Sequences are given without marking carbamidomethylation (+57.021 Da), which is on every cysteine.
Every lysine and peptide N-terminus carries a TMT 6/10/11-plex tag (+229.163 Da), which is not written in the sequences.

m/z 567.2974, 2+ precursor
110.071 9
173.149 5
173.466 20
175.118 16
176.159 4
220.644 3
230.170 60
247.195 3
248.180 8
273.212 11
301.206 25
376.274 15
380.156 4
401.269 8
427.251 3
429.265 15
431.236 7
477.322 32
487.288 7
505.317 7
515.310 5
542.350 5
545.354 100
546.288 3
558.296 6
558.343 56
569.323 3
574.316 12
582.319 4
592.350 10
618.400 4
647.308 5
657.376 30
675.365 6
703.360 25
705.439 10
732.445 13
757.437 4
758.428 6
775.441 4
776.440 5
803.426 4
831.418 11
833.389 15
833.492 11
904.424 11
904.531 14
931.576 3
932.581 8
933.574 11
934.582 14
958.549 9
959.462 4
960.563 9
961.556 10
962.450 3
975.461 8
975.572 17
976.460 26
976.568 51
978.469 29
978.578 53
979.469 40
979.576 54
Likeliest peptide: AWSEQQR
Confidence: fairly high
Modified residues: only the fixed ones | Calculated monoisotopic mass: 1132.5828 Da | Share of listed intensity explained: 21% | Cleavages seen: 6 of 6 | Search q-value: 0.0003 | Protein: C2H2-type domain-containing protein (CTHT_0031440, G0S4L6) | Species: Chaetomium thermophilum | Precursor neutral mass: 1132.580 Da | Order not shown by the fragments: none
What each peak is:
110.071 9 ?
173.149 5 ?
173.466 20 ?
175.118 16 y_1
176.159 4 ?
220.644 3 ?
230.170 60 intact tag
247.195 3 ?
248.180 8 ?
273.212 11 a_1
301.206 25 b_1
376.274 15 ?
380.156 4 ?
401.269 8 ?
427.251 3 ?
429.265 15 ?
431.236 7 y_3
477.322 32 ?
487.288 7 b_2
505.317 7 ?
515.310 5 ?
542.350 5 ?
545.354 100 ?
546.288 3 ?
558.296 6 precursor-H2O++
558.343 56 ?
569.323 3 ?
574.316 12 b_3
582.319 4 ?
592.350 10 ?
618.400 4 ?
647.308 5 y_5
657.376 30 ?
675.365 6 a_4
703.360 25 b_4
705.439 10 ?
732.445 13 ?
757.437 4 ?
758.428 6 ?
775.441 4 ?
776.440 5 ?
803.426 4 a_5
831.418 11 b_5
833.389 15 y_6
833.492 11 ?
904.424 11 ?
904.531 14 ?
931.576 3 ?
932.581 8 ?
933.574 11 ?
934.582 14 ?
958.549 9 ?
959.462 4 ?
960.563 9 ?
961.556 10 ?
962.450 3 ?
975.461 8 ?
975.572 17 ?
976.460 26 ?
976.568 51 ?
978.469 29 ?
978.578 53 ?
979.469 40 ?
979.576 54 ?

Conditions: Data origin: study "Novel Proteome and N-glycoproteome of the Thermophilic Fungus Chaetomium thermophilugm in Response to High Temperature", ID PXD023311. Derived from Thermochaetoides thermophila. Recorded for this sample: strain: CGMCC 3.17990; material: mycelium; medium: CCM medium; time: 3 days growth; temperature: 30, 50 and 55 °C mixed in one TMT set; fraction: 17. Protease for the digest: trypsin. The fragmentation method was HCD, and the measurements were made on Q Exactive Plus.